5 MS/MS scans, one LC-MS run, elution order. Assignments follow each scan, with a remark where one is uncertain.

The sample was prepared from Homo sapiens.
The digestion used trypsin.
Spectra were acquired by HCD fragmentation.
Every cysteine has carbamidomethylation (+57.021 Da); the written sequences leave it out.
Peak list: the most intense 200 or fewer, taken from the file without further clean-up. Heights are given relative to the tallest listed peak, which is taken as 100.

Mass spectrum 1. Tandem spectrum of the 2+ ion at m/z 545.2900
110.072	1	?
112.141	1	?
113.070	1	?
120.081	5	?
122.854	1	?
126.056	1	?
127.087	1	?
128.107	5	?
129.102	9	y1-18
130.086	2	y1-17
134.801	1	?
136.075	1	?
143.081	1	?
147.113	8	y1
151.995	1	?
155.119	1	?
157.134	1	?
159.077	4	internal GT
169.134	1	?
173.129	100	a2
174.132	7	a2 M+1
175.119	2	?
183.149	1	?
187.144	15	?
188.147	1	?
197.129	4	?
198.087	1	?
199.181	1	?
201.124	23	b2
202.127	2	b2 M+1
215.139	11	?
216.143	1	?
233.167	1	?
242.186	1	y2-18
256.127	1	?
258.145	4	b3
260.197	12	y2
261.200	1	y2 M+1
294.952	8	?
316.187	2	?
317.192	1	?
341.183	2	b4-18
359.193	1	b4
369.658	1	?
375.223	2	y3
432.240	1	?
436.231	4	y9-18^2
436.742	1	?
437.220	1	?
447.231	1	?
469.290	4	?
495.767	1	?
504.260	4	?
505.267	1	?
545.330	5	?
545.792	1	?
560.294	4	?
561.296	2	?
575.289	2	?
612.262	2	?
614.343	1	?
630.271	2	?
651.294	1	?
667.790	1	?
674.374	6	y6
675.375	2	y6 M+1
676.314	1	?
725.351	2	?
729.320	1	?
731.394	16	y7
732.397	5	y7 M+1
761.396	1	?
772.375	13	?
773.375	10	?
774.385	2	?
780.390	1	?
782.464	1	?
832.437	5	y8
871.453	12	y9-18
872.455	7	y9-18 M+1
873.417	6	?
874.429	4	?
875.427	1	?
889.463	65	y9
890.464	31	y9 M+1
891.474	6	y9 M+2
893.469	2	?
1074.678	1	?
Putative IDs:
1. SIGTGGIQ(+0.98)DLK (90%)
Calculated monoisotopic mass: 1088.5714 Da | Source protein: Exocyst complex component 5 (EXOC5, O00471) | Organism: Homo sapiens | Order not fixed by the main ion series: S1-I2, G6-Q8

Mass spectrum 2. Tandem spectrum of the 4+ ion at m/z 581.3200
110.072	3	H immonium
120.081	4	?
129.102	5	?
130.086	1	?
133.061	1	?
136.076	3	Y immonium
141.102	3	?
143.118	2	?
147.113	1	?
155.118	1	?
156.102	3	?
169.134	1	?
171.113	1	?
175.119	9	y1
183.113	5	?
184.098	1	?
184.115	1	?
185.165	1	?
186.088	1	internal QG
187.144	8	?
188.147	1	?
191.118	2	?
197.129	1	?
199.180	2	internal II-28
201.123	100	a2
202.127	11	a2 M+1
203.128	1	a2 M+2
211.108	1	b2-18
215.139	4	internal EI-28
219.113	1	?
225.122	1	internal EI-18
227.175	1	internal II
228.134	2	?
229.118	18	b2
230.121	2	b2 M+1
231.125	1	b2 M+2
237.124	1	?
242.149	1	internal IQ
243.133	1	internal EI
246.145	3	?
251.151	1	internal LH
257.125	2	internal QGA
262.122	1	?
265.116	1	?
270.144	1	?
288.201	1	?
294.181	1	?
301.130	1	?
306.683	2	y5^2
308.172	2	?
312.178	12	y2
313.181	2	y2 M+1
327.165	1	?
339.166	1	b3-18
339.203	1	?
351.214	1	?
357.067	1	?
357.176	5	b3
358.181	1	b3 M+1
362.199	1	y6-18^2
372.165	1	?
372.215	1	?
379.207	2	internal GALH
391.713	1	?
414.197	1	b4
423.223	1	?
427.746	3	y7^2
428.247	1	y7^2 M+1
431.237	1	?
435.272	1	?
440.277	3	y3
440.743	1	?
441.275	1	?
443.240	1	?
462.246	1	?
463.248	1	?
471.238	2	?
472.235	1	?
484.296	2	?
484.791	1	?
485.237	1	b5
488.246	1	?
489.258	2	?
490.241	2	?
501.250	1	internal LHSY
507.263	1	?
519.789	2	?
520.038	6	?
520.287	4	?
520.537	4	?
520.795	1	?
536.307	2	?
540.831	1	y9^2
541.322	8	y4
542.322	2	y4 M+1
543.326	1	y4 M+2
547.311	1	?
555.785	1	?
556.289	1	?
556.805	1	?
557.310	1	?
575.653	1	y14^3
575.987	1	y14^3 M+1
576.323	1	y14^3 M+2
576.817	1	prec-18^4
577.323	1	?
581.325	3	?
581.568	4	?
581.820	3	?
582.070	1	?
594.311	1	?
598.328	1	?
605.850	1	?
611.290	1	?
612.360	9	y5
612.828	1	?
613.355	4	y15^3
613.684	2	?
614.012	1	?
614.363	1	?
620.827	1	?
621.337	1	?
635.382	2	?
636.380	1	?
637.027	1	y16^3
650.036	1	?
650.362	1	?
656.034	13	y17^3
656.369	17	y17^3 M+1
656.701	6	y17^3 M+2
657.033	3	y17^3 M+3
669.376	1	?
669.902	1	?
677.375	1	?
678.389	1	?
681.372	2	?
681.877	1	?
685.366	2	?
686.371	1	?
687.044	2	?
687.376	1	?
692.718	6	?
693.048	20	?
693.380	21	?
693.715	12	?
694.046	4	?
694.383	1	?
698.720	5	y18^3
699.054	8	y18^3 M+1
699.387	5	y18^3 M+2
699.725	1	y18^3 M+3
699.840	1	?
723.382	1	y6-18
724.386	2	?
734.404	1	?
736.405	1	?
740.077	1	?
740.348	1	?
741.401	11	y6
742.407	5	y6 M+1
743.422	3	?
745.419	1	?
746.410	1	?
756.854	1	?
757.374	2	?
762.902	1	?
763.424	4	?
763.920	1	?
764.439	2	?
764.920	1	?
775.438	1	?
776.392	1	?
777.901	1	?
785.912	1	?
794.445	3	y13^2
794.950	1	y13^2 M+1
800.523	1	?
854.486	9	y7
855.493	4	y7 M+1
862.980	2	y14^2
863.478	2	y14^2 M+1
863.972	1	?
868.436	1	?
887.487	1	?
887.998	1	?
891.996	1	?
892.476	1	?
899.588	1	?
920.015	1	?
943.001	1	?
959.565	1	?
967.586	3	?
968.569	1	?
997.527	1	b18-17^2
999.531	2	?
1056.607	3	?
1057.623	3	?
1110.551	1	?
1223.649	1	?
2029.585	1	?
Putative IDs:
1. DIQGALHSYKEIIIEATKHR (99%)
Calculated monoisotopic mass: 2321.2492 Da | Source protein: Exocyst complex component 8 (EXOC8, Q8IYI6) | Organism: Homo sapiens | Order not fixed by the main ion series: D1-I2, S8-E11

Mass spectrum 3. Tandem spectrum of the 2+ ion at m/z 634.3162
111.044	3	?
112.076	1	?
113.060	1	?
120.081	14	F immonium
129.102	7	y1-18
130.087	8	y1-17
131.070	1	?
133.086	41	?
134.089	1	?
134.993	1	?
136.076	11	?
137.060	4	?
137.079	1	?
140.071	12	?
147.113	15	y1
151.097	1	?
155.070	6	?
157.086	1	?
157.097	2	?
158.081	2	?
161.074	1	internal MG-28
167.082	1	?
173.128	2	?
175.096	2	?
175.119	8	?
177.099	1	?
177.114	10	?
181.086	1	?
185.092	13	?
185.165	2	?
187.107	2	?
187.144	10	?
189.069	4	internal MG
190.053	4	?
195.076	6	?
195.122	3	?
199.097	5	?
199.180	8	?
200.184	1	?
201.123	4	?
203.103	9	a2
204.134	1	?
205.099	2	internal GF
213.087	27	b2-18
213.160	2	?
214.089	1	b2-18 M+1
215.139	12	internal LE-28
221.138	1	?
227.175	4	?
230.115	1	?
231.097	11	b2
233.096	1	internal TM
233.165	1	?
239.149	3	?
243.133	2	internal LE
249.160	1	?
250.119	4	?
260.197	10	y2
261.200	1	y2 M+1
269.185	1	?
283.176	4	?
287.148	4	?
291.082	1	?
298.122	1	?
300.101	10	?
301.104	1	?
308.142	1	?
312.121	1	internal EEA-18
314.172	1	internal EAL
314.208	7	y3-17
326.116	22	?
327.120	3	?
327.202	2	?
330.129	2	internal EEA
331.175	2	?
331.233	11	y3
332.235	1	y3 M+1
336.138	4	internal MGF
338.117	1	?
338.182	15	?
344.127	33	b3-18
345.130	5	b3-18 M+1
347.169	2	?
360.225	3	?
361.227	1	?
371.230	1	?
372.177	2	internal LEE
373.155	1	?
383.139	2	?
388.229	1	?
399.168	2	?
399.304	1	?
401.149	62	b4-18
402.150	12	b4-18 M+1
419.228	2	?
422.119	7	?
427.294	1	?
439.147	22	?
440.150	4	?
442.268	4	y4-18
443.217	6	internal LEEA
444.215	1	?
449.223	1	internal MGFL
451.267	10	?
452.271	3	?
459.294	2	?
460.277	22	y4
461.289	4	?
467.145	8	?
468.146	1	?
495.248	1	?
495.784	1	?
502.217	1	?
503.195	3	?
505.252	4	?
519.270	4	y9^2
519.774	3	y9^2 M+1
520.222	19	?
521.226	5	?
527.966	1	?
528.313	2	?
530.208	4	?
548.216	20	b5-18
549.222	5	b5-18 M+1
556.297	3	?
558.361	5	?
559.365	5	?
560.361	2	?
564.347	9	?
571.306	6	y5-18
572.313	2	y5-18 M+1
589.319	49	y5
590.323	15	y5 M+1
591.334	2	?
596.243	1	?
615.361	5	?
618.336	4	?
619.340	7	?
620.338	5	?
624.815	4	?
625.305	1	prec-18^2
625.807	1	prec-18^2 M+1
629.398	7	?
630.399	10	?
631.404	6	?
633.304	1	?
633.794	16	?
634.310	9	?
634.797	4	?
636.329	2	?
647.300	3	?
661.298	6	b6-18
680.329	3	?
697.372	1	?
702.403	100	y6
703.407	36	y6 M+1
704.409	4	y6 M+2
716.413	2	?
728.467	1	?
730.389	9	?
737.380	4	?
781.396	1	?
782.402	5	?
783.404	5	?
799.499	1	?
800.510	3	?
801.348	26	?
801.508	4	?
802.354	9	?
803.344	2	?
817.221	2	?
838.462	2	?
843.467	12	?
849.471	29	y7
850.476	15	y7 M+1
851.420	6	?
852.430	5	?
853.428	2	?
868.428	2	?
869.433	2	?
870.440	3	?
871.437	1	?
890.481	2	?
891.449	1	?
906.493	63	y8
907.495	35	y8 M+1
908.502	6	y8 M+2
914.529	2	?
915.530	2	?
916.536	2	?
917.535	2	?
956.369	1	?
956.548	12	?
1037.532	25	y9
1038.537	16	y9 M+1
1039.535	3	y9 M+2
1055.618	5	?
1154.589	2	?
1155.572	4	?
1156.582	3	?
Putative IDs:
1. Q(+0.98)TMGFLEEALK (99%)
Calculated monoisotopic mass: 1266.6166 Da | Source protein: Exocyst complex component 8 (EXOC8, Q8IYI6) | Organism: Homo sapiens | Order not fixed by the main ion series: Q1-T2

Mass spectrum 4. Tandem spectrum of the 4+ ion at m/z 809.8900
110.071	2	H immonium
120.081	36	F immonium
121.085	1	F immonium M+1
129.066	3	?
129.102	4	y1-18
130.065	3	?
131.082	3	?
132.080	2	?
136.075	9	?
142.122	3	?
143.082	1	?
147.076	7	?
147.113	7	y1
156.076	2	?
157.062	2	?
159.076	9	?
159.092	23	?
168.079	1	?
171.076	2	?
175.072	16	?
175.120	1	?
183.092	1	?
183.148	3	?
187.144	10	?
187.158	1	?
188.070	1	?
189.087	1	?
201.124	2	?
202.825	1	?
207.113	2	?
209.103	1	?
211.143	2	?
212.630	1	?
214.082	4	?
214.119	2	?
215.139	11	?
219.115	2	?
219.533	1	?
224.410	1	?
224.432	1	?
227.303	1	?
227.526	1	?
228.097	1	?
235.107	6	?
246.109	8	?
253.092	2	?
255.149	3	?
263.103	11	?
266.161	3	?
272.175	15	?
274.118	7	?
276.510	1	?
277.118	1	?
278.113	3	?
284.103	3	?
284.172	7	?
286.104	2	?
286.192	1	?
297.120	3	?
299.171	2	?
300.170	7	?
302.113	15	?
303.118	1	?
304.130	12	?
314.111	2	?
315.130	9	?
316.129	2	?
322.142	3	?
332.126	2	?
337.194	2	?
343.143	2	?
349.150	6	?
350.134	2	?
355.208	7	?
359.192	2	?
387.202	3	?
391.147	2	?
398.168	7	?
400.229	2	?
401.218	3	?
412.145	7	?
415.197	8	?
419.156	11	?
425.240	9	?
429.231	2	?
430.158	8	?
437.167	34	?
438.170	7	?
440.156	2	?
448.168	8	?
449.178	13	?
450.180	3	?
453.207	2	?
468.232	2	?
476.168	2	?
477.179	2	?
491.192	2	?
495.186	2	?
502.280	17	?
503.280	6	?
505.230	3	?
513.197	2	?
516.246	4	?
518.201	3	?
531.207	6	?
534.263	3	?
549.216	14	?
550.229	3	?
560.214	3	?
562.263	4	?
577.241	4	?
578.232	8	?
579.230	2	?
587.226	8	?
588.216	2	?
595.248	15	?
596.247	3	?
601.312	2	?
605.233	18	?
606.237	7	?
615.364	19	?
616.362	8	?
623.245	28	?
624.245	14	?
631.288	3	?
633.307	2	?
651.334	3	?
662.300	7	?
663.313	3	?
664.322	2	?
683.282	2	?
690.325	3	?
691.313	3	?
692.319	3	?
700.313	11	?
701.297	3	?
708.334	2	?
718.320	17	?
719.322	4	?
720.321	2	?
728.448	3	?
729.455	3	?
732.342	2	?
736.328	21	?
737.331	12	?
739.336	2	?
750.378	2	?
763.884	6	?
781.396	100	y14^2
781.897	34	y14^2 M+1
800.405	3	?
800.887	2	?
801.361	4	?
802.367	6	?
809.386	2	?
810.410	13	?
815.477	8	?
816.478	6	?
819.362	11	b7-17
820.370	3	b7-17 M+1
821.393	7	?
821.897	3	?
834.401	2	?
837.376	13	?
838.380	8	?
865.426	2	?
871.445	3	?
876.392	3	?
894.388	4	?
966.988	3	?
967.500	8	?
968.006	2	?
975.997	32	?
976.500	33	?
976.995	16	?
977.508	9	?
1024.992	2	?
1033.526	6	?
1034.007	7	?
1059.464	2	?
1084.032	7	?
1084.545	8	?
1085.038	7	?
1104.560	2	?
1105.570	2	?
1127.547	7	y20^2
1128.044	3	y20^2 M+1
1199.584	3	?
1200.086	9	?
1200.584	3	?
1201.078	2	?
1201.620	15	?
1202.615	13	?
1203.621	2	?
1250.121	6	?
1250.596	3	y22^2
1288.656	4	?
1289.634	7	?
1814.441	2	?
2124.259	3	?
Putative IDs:
1. MKFSNEVFRFASACMNSRTNGTIHFGVK (60%)
2. something unlisted (40%)

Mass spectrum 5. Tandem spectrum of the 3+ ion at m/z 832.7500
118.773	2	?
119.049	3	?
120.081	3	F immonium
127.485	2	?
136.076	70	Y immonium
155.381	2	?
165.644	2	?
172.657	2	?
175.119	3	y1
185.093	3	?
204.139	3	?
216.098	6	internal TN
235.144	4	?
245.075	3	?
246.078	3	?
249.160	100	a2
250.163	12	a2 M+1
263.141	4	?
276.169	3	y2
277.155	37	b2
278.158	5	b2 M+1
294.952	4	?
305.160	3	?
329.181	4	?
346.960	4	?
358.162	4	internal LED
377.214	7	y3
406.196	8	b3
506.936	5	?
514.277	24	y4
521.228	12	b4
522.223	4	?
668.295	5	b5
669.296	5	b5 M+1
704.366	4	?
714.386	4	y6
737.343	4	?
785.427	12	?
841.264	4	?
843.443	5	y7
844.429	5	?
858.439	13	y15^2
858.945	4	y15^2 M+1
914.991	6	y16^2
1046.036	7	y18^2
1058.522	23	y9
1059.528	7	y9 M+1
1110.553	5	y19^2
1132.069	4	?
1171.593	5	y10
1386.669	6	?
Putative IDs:
1. YLEDFITNITN(+0.98)ISQETVHTTR (80%)
2. YLEDFITN(+0.98)ITNISQETVHTTR (20%)
Positional isomers that this scan does not fully resolve.
Source protein: Exocyst complex component 6 (EXOC6, Q8TAG9) | Organism: Homo sapiens